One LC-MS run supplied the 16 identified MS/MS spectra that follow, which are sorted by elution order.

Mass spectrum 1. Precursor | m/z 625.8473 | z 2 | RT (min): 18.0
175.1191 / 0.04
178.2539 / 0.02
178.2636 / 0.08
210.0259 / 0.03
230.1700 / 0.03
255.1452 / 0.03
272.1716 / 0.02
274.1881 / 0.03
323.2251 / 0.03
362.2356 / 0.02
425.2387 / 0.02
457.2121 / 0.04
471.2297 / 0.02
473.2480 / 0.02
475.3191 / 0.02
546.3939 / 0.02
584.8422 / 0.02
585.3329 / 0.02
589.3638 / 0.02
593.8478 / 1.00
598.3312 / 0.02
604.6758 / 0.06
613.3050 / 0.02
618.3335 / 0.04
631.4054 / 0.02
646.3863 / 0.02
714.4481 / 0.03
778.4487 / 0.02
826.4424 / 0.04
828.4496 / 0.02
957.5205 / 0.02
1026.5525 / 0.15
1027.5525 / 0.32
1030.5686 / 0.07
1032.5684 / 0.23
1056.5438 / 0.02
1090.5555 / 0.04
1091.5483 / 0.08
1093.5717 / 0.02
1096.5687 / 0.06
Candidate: [+304.2071]-NAVGVSM[+15.9949]PR
Estimated probability: 90%
Competing matches: none close
PTMs: a TMTpro tag on the N-terminus and oxidation on M7
Precursor mass error: +2.2 ppm
Protein match: Titin (Ttn, A2ASS6)
Neutral mass: 1249.680 Da
Residues the ladder does not order: N1-V3, V5-M7
Peak assignments:
y_1	175.1191
y_2-NH3	255.1452
y_2	272.1716
b_3	589.3638
p-CH4SO 2+	593.8478
y_6-CH4SO	598.3312
b_4	646.3863

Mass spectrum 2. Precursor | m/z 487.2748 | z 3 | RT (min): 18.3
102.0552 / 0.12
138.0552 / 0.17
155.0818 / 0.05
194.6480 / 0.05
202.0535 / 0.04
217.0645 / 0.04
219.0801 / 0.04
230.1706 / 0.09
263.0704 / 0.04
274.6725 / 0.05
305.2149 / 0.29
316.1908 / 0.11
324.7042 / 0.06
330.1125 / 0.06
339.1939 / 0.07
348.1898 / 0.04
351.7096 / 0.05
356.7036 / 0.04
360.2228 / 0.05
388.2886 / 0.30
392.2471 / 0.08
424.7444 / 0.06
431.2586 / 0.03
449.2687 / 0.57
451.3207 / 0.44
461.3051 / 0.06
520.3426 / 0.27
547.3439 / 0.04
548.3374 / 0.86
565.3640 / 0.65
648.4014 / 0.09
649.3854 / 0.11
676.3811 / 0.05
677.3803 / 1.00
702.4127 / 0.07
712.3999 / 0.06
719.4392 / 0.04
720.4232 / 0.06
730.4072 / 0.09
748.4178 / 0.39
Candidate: [+304.2071]-SGVEAM[+15.9949]NK[+304.2071]
Estimated probability: 99%
Competing matches: none close
PTMs: a TMTpro tag on the N-terminus, oxidation on M6 and a TMTpro tag on K8
Precursor mass error: +1.9 ppm
Protein match: 2,4-dienoyl-CoA reductase [(3E)-enoyl-CoA-producing], mitochondrial (Decr1, Q9CQ62)
Neutral mass: 1458.803 Da
Residues the ladder does not order: none
Peak assignments:
imm(E)	102.0552
internal-AM[+15.9949]	219.0801
y_2-NH3 2+	274.6725
whole tag	305.2149
y_3-CH4SO 2+	324.7042
y_3-NH3 2+	348.1898
y_3 2+	356.7036
b_1	392.2471
b_2-H2O	431.2586
b_2	449.2687
y_1	451.3207
a_3	520.3426
b_3	548.3374
y_2	565.3640
y_3-CH4SO	648.4014
a_4	649.3854
b_4	677.3803
y_3	712.3999
y_4-CH4SO	719.4392
a_5	720.4232
b_5-H2O	730.4072
b_5	748.4178

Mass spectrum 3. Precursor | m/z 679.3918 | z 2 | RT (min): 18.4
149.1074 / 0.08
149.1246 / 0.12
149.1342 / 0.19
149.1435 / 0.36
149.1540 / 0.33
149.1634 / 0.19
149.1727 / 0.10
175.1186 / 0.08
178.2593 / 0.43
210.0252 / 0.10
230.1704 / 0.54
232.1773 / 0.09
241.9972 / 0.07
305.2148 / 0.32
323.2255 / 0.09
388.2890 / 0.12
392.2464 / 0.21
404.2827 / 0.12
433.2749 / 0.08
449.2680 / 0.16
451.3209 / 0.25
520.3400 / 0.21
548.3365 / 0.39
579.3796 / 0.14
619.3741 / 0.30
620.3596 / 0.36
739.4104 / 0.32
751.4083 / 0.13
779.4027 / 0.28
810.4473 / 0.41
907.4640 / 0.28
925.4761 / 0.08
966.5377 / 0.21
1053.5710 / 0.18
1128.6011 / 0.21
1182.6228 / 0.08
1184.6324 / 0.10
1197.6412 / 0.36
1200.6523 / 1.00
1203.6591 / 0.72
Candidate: [+304.2071]-SGVAC[+57.0215]QK[+304.2071]
Estimated probability: 99%
Competing matches: none close
PTMs: a TMTpro tag on the N-terminus, carbamidomethylation on C5 and a TMTpro tag on K7
Precursor mass error: +0.7 ppm
Protein match: Plasminogen (Plg, P20918)
Neutral mass: 1356.769 Da
Residues the ladder does not order: none
Peak assignments:
whole tag	305.2148
b_1	392.2464
b_2	449.2680
y_1	451.3209
a_3	520.3400
b_3	548.3365
y_2	579.3796
b_4	619.3741
y_3	739.4104
a_5	751.4083
b_5	779.4027
y_4	810.4473
b_6	907.4640
y_6	966.5377

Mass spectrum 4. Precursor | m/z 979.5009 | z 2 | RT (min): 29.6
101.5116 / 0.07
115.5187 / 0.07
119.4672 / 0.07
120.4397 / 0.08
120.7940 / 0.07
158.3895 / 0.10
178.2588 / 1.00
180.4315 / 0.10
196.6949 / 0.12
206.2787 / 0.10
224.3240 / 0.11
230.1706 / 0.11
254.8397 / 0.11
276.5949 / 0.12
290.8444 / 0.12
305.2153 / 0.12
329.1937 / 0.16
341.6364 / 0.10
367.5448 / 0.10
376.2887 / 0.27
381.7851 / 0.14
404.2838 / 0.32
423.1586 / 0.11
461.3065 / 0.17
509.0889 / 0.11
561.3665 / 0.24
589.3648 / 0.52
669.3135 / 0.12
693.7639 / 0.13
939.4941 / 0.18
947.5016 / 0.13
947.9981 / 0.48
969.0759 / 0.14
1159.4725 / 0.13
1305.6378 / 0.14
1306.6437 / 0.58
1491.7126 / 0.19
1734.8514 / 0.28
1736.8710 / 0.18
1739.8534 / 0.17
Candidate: [+304.2071]-VGQPGAAGPVSPM[+15.9949]C[+57.0215]PGR
Estimated probability: 90%
Competing matches: none close
PTMs: a TMTpro tag on the N-terminus, oxidation on M13 and carbamidomethylation on C14
Precursor mass error: +1.9 ppm
Protein match: Alpha-2-HS-glycoprotein (Ahsg, P29699)
Neutral mass: 1956.987 Da
Residues the ladder does not order: P4-C14, P15-R17
Peak assignments:
whole tag	305.2153
y_3	329.1937
a_1	376.2887
b_1	404.2838
b_2	461.3065
a_3	561.3665
b_3	589.3648
y_6-CH4SO	669.3135
p-CH4SO 2+	947.5016
y_14-CH4SO	1305.6378

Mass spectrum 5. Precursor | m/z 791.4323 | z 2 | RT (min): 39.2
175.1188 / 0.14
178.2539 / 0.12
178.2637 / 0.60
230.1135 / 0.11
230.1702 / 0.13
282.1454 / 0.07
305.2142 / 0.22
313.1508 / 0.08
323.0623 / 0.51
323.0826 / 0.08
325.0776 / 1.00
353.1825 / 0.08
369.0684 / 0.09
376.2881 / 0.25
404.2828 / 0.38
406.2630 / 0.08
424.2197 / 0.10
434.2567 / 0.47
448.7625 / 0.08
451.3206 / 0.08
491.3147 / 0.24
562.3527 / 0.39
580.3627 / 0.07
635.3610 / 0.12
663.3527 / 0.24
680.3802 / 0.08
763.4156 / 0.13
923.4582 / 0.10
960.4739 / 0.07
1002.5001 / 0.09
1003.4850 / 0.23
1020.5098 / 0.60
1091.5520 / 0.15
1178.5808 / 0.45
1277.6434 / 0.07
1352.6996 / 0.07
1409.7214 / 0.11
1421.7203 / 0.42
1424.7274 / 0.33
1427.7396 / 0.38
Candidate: [+304.2071]-VSAPPSAASTFSR
Estimated probability: 90%
Competing matches: none close
PTMs: a TMTpro tag on the N-terminus
Precursor mass error: +1.1 ppm
Protein match: Synaptopodin (Synpo, Q8CC35)
Neutral mass: 1580.850 Da
Residues the ladder does not order: P5-S12
Peak assignments:
y_1	175.1188
internal-SAA	230.1135
internal-PPS	282.1454
whole tag	305.2142
internal-SAPP	353.1825
a_1	376.2881
b_1	404.2828
internal-PPSAA	424.2197
b_2	491.3147
b_3	562.3527
y_9	923.4582
y_10-H2O	1002.5001
y_10-NH3	1003.4850
y_10	1020.5098
y_11	1091.5520
y_12	1178.5808

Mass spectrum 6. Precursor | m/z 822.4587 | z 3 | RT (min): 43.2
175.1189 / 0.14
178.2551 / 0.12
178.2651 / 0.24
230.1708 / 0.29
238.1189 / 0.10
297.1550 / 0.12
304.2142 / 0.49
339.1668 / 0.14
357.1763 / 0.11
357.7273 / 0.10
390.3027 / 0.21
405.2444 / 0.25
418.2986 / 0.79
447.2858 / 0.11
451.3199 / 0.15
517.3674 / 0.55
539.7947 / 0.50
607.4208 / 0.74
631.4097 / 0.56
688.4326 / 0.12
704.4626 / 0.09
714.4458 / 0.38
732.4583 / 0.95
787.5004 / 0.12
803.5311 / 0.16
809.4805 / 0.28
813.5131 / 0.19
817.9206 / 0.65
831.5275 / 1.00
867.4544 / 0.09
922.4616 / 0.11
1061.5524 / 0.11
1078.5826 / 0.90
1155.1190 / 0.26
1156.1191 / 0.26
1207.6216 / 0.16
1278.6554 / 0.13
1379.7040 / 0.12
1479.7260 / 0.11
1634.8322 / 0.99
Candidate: [+304.2071]-LVNTVPSATAEPGDSDK[+304.2071]R
Estimated probability: 99%
Competing matches: none close
PTMs: a TMTpro tag on the N-terminus and a TMTpro tag on K17
Precursor mass error: +5.0 ppm
Protein match: Probable cysteine--tRNA ligase, mitochondrial (Cars2, Q8BYM8)
Neutral mass: 2464.354 Da
Residues the ladder does not order: P6-A8, P12-D14, S15-D16
Peak assignments:
y_1	175.1189
y_2 2+	304.2142
internal-PSAT	357.1763
a_1	390.3027
y_4 2+	405.2444
b_1	418.2986
b_2	517.3674
y_7 2+	539.7947
y_2	607.4208
b_3	631.4097
a_4	704.4626
b_4-H2O	714.4458
b_4	732.4583
a_5	803.5311
y_4	809.4805
b_5-H2O	813.5131
y_13 2+	817.9206
b_5	831.5275
y_14 2+	867.4544
y_7-NH3	1061.5524
y_7	1078.5826
y_8	1207.6216
y_9	1278.6554
y_10	1379.7040
y_13	1634.8322

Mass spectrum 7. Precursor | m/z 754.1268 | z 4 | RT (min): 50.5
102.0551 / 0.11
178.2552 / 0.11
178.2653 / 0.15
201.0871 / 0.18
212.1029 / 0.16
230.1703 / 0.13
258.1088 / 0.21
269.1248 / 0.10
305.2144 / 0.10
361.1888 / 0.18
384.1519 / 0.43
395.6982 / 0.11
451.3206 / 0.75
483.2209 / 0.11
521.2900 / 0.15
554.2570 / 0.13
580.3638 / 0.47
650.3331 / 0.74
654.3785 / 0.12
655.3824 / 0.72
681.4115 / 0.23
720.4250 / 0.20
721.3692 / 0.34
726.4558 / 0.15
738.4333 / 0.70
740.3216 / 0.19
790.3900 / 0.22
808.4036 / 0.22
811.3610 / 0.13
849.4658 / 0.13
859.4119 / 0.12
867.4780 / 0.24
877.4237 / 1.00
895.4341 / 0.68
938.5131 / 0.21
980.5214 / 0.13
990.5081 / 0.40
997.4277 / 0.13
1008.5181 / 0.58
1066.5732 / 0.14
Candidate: [+304.2071]-SEEASSLPNGDVAGEAEGAAEGTEK[+304.2071]
Estimated probability: 99%
Competing matches: none close
PTMs: a TMTpro tag on the N-terminus and a TMTpro tag on K25
Precursor mass error: +4.1 ppm
Protein match: SH3 domain-binding glutamic acid-rich protein (Sh3bgr, Q9WUZ7)
Neutral mass: 3012.478 Da
Residues the ladder does not order: S1-E2, P8-E17, G18-A19
Peak assignments:
imm(E)	102.0551
internal-EA	201.0871
internal-PN	212.1029
internal-AGE	258.1088
internal-PNG	269.1248
whole tag	305.2144
internal-PNGD	384.1519
y_1	451.3206
internal-PNGDV	483.2209
b_2	521.2900
internal-PNGDVA	554.2570
y_2	580.3638
b_3	650.3331
y_3	681.4115
y_4-H2O	720.4250
b_4	721.3692
y_4	738.4333
b_5-H2O	790.3900
b_5	808.4036
y_5-H2O	849.4658
y_5	867.4780
b_6-H2O	877.4237
b_6	895.4341
y_6	938.5131
a_7	980.5214
b_7-H2O	990.5081
b_7	1008.5181
y_8	1066.5732

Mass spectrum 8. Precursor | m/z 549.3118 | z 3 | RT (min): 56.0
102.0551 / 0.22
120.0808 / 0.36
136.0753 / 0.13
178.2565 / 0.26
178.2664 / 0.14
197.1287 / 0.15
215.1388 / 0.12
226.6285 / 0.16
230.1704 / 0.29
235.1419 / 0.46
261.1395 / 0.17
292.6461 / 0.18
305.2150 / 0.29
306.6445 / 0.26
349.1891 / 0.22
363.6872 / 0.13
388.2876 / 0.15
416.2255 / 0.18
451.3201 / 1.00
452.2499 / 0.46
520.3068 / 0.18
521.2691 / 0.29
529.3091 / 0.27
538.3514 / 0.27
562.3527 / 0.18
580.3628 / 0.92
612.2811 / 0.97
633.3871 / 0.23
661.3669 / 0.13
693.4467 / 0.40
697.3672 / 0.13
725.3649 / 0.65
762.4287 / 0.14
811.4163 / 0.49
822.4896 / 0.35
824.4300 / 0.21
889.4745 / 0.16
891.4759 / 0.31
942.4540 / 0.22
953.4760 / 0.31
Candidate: [+304.2071]-M[+15.9949]C[+57.0215]LVEIEK[+304.2071]
Estimated probability: 99%
Competing matches: none close
PTMs: a TMTpro tag on the N-terminus, oxidation on M1, carbamidomethylation on C2 and a TMTpro tag on K8
Precursor mass error: +3.6 ppm
Protein match: NADH-ubiquinone oxidoreductase 75 kDa subunit, mitochondrial (Ndufs1, Q91VD9)
Neutral mass: 1644.914 Da
Residues the ladder does not order: none
Peak assignments:
imm(E)	102.0551
whole tag	305.2150
y_1	451.3201
b_1	452.2499
y_2-H2O	562.3527
y_2	580.3628
b_2	612.2811
b_3-CH4SO	661.3669
y_3	693.4467
a_3	697.3672
b_3	725.3649
y_4	822.4896
b_4	824.4300
b_5-CH4SO	889.4745
b_5	953.4760

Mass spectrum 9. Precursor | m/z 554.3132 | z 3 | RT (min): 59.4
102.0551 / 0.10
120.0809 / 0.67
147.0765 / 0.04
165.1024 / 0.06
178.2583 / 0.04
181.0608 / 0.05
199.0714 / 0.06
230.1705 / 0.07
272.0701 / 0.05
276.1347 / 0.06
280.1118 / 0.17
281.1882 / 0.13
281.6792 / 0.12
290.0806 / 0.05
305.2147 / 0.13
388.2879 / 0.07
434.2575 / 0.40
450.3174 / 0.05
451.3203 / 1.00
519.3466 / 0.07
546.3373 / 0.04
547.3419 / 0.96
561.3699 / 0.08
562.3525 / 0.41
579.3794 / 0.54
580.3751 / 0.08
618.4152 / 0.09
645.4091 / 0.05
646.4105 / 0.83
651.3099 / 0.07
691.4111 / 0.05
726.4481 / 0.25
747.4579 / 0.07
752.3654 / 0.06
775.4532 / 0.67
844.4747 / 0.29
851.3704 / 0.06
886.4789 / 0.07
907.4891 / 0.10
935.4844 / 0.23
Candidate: [+304.2071]-ELVEC[+57.0215]FQK[+304.2071]
Estimated probability: 99%
Competing matches: none close
PTMs: a TMTpro tag on the N-terminus, carbamidomethylation on C5 and a TMTpro tag on K8
Precursor mass error: +1.6 ppm
Protein match: Delta(3,5)-Delta(2,4)-dienoyl-CoA isomerase, mitochondrial (Ech1, O35459)
Neutral mass: 1659.918 Da
Residues the ladder does not order: none
Peak assignments:
imm(E)	102.0551
imm(F)	120.0809
internal-EC[+57.0215]-H2O	272.0701
internal-FQ	276.1347
y_2-NH3 2+	281.6792
internal-EC[+57.0215]	290.0806
whole tag	305.2147
b_1	434.2575
y_1	451.3203
a_2	519.3466
b_2	547.3419
y_2-H2O	561.3699
y_2-NH3	562.3525
y_2	579.3794
a_3	618.4152
b_3	646.4105
y_3	726.4481
a_4	747.4579
b_4	775.4532
y_4	886.4789
a_5	907.4891
b_5	935.4844

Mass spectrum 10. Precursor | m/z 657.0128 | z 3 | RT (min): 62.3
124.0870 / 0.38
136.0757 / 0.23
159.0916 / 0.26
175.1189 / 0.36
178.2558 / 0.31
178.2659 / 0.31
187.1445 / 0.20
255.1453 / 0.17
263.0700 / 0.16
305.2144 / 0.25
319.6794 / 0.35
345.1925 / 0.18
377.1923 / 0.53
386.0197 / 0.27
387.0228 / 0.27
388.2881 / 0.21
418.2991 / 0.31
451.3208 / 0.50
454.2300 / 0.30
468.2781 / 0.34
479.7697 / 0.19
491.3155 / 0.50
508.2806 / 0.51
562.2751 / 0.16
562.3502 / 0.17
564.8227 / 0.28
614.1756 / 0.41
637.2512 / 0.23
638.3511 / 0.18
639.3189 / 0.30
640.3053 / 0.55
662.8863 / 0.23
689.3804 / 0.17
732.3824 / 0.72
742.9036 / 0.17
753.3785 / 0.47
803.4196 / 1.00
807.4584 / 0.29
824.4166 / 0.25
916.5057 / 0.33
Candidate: [+304.2071]-SVM[+15.9949]DATQIAGLNC[+57.0215]LR
Estimated probability: 99%
Competing matches: none close
PTMs: a TMTpro tag on the N-terminus, oxidation on M3 and carbamidomethylation on C13
Precursor mass error: +3.7 ppm
Protein match: Heat shock 70 kDa protein 4 (Hspa4, Q61316)
Neutral mass: 1968.017 Da
Residues the ladder does not order: S1-V2, T6-Q7, G10-L11, N12-L14
Peak assignments:
y_1	175.1189
whole tag	305.2144
b_2	491.3155
y_4	562.2751
b_3	638.3511
b_4-CH4SO	689.3804
y_6	732.3824
b_4	753.3785
y_7	803.4196
b_5	824.4166
y_8	916.5057

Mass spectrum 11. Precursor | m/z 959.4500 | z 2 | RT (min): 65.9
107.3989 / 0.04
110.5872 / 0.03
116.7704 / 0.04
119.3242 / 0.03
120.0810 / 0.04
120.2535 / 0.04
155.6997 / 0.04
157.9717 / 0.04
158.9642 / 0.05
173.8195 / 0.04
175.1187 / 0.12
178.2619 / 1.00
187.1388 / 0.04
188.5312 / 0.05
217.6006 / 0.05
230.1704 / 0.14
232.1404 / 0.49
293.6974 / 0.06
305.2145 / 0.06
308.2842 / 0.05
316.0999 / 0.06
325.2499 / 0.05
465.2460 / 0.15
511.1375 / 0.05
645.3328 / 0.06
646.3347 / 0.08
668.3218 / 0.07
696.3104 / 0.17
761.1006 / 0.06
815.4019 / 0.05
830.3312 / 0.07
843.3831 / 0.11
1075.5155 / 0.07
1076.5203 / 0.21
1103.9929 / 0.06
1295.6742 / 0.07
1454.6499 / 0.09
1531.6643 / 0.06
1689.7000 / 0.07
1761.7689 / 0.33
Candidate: [+304.2071]-C[+57.0215]AC[+57.0215]FPGFELQGDGR
Estimated probability: 90%
Competing matches: none close
PTMs: a TMTpro tag on the N-terminus, carbamidomethylation on C1 and carbamidomethylation on C3
Precursor mass error: +1.1 ppm
Protein match: Fibulin-2 (Fbln2, P37889)
Neutral mass: 1916.885 Da
Residues the ladder does not order: A2-C3, P5-E8, L9-D12
Peak assignments:
imm(F)	120.0810
y_1	175.1187
y_2	232.1404
whole tag	305.2145
b_1	465.2460
y_6	645.3328
a_3	668.3218
b_3	696.3104
b_4	843.3831
y_10	1075.5155

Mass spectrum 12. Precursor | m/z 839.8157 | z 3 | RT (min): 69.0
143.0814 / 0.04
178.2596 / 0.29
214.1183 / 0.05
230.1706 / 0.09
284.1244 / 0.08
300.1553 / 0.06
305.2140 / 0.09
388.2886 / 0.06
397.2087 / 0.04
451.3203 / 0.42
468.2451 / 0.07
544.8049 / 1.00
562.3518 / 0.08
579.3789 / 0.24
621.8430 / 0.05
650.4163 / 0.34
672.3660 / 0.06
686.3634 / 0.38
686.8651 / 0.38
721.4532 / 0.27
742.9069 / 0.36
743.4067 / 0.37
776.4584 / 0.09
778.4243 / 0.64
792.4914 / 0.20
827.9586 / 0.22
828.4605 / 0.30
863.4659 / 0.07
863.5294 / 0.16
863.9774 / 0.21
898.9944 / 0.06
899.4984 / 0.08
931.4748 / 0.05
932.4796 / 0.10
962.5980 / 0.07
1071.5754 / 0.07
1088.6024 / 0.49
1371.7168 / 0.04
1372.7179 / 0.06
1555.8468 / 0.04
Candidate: [+304.2071]-LRDGNLDPGELAVAAAAQK[+304.2071]
Estimated probability: 99%
Competing matches: none close
PTMs: a TMTpro tag on the N-terminus and a TMTpro tag on K19
Precursor mass error: +1.8 ppm
Protein match: Valine--tRNA ligase, mitochondrial (Vars2, Q3U2A8)
Neutral mass: 2516.425 Da
Residues the ladder does not order: L1-D7, P8-G9
Peak assignments:
internal-AA	143.0814
internal-AAA	214.1183
internal-PGE	284.1244
internal-GEL	300.1553
whole tag	305.2140
internal-PGEL	397.2087
y_1	451.3203
internal-PGELA	468.2451
b_7 2+	544.8049
y_2-NH3	562.3518
y_2	579.3789
b_9 2+	621.8430
y_3	650.4163
b_10 2+	686.3634
b_10 2+ 13C	686.8651
y_4	721.4532
b_11 2+	742.9069
b_11 2+ 13C	743.4067
b_12 2+	778.4243
y_5	792.4914
b_13 2+	827.9586
b_13 2+ 13C	828.4605
y_6	863.5294
b_15 2+	898.9944
b_15 2+ 13C	899.4984
y_7	962.5980
b_7-NH3	1071.5754
b_7	1088.6024
b_10	1371.7168
b_10 13C	1372.7179
b_12	1555.8468

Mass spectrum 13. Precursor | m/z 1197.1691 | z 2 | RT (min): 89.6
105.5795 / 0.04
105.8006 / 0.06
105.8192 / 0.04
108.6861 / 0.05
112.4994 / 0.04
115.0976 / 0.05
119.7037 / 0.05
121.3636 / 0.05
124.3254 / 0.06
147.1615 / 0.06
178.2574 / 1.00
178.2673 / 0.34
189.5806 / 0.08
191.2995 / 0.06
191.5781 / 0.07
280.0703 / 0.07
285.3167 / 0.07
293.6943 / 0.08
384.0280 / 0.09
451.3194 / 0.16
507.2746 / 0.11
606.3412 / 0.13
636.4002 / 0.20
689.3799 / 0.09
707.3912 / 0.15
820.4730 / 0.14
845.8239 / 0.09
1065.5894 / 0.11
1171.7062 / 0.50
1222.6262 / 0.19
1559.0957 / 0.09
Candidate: [+304.2071]-DSVTLSWEPPLIDGGAK[+304.2071]
Estimated probability: 90%
Competing matches: none close
PTMs: a TMTpro tag on the N-terminus and a TMTpro tag on K17
Precursor mass error: +4.2 ppm
Protein match: Titin (Ttn, A2ASS6)
Neutral mass: 2392.324 Da
Residues the ladder does not order: D1-S2, S6-E8, P9-D13, G14-A16
Peak assignments:
y_1	451.3194
b_2	507.2746
b_3	606.3412
y_4	636.4002
b_4-H2O	689.3799
b_4	707.3912
b_5	820.4730
y_9	1171.7062
b_8	1222.6262

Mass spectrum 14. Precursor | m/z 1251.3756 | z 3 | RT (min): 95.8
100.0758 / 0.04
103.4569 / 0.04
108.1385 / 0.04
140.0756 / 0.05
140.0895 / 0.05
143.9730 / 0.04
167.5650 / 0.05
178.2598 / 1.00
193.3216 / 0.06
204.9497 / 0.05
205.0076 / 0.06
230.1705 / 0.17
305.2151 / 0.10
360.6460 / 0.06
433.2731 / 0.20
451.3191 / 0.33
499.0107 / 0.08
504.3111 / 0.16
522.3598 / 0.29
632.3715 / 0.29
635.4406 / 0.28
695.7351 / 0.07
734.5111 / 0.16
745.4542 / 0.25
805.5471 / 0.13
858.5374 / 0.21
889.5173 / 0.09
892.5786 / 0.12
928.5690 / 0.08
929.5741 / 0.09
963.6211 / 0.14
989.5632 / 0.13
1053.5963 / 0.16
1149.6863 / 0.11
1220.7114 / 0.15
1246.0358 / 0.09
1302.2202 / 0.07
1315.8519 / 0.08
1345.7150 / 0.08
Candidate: [+304.2071]-QAQILASEAEK[+304.2071]AEQINQAAGEASAVLAK[+304.2071]
Estimated probability: 99%
Competing matches: none close
PTMs: a TMTpro tag on the N-terminus, a TMTpro tag on K11 and a TMTpro tag on K28
Precursor mass error: +3.0 ppm
Protein match: Stomatin-like protein 2, mitochondrial (Stoml2, Q99JB2)
Neutral mass: 3751.105 Da
Residues the ladder does not order: S7-E10, A12-E13, I15-A18, G20-E21
Peak assignments:
whole tag	305.2151
b_1	433.2731
y_1	451.3191
b_2	504.3111
y_2	522.3598
b_3	632.3715
y_3	635.4406
y_4	734.5111
b_4	745.4542
y_5	805.5471
b_5	858.5374
b_11 2+	889.5173
y_6	892.5786
b_6	929.5741
y_7	963.6211
b_13 2+	989.5632
b_14 2+	1053.5963
y_9	1149.6863
y_10	1220.7114
b_19 2+	1302.2202
b_10	1345.7150

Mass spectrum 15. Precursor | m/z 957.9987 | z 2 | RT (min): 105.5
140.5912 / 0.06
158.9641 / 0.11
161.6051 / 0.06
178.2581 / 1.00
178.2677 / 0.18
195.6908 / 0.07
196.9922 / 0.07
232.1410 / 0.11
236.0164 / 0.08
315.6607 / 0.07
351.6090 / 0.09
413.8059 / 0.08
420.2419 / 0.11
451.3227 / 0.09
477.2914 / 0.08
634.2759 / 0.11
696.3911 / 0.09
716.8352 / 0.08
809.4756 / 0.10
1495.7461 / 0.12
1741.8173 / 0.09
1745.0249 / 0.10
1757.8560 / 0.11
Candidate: [+304.2071]-DYLLLVMEATDDGR
Estimated probability: 90%
Competing matches: none close
PTMs: a TMTpro tag on the N-terminus
Precursor mass error: +5.2 ppm
Protein match: Adipocyte plasma membrane-associated protein (Apmap, Q9D7N9)
Neutral mass: 1913.983 Da
Residues the ladder does not order: Y2-L3, L5-E8, A9-D12, G13-R14
Peak assignments:
y_2	232.1410
b_1	420.2419
y_6	634.2759
b_3	696.3911
b_4	809.4756
y_13	1495.7461

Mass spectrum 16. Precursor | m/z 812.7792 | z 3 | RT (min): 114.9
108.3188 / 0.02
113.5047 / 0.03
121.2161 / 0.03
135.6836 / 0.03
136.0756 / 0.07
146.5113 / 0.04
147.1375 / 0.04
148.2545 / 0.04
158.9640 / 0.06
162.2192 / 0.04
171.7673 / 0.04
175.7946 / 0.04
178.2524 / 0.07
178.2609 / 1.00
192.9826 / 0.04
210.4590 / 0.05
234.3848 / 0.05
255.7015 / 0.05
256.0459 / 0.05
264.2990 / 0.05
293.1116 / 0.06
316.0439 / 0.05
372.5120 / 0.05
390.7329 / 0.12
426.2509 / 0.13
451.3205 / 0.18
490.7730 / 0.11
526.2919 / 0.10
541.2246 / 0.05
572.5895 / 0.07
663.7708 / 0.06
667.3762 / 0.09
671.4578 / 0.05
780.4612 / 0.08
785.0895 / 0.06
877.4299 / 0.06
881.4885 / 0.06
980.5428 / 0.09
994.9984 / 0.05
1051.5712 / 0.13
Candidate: [+304.2071]-FSQLAEAYEVLSDEVK[+304.2071]
Estimated probability: 90%
Competing matches: none close
PTMs: a TMTpro tag on the N-terminus and a TMTpro tag on K16
Precursor mass error: +3.1 ppm
Protein match: DnaJ homolog subfamily A member 3, mitochondrial (Dnaja3, Q99M87)
Neutral mass: 2435.316 Da
Residues the ladder does not order: F1-Q3, A5-E6, Y8-L11, S12-V15
Peak assignments:
imm(Y)	136.0756
y_1	451.3205
b_3	667.3762
b_4	780.4612
y_5	881.4885
b_6	980.5428
b_7	1051.5712

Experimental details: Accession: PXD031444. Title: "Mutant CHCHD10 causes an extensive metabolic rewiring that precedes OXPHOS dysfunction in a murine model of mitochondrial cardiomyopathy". Sample from Mus musculus. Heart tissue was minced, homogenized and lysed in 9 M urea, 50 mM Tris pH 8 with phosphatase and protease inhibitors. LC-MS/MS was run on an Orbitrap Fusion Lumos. Digestion enzyme: trypsin. How were the spectra acquired? On Orbitrap Fusion Lumos, using HCD.